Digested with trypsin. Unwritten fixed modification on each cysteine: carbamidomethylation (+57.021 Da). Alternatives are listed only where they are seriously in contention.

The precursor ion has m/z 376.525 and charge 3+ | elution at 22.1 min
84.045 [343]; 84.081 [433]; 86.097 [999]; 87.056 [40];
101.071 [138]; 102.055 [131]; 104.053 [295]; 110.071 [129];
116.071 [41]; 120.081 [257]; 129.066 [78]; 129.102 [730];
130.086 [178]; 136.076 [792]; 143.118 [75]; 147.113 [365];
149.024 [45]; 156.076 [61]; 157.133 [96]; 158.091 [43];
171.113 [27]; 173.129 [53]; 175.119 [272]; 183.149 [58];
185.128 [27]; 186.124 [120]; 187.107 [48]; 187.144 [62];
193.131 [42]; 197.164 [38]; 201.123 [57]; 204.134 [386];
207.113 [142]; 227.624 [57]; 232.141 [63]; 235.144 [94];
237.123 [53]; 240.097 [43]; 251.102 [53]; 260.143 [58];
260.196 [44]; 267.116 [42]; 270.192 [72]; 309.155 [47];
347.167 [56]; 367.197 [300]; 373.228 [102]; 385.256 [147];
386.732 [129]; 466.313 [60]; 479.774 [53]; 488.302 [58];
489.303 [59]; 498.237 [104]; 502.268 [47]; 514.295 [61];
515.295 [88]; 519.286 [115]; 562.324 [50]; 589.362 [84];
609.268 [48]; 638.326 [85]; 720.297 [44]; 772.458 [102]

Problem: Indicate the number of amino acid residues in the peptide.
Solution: Number of residues: 9.

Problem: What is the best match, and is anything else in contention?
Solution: {"KMIEQMYGK": "secure, 99%"}

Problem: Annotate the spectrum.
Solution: 84.045 E-H2O immonium, 84.081 K-NH3 immonium, 86.097 L/I immonium, 101.071 Q immonium, 102.055 E immonium, 104.053 M immonium, 129.102 y1-H2O, 130.086 y1-NH3, 136.076 Y immonium, 147.113 y1, 186.124 y2-H2O, 187.107 y2-NH3, 204.134 y2, 260.143 b2, 367.197 y3, 373.228 b3, 498.237 y4, 502.268 b4, 609.268 y5-NH3

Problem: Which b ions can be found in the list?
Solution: b2, b3 and b4.